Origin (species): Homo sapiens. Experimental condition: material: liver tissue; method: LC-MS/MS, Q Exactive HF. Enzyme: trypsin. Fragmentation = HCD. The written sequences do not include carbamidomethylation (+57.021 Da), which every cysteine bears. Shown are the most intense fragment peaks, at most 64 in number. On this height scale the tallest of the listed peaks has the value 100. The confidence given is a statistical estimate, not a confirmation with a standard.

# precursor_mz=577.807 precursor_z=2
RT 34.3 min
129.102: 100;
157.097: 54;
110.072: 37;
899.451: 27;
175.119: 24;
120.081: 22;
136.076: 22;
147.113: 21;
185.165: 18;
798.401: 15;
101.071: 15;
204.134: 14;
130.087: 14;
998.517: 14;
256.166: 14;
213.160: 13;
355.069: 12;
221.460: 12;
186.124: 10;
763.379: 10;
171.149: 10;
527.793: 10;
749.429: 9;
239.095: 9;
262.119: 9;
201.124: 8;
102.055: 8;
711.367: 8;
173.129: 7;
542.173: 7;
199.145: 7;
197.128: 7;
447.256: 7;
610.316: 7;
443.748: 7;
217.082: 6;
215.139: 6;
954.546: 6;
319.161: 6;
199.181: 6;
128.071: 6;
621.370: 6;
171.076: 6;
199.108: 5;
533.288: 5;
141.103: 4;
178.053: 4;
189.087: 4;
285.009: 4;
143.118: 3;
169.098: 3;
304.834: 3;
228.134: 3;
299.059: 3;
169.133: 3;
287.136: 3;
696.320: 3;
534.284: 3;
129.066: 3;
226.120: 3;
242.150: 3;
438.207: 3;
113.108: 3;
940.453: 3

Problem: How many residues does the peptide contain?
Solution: 10 amino acid residues.

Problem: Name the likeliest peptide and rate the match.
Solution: (carb)-IVTSTYKDGK [0.99]

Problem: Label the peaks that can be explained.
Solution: [(129.102, "a1"), (130.087, "y1-17"), (136.076, "immonium Y"), (147.113, "y1"), (157.097, "b1"), (171.076, "internal-TS-18"), (173.129, "internal-VT-28"), (186.124, "y2-18"), (189.087, "internal-TS"), (201.124, "internal-VT"), (204.134, "y2"), (256.166, "b2"), (319.161, "y3"), (447.256, "y4"), (610.316, "y5"), (711.367, "y6"), (798.401, "y7"), (899.451, "y8"), (998.517, "y9")]

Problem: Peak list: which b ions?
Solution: b1 and b2.

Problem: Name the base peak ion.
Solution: The peak at m/z 129.102 is the ion a1, which here means the first residue (I), charge 1+, minus CO.

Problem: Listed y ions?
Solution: y1, y2, y3, y4, y5, y6, y7, y8 and y9.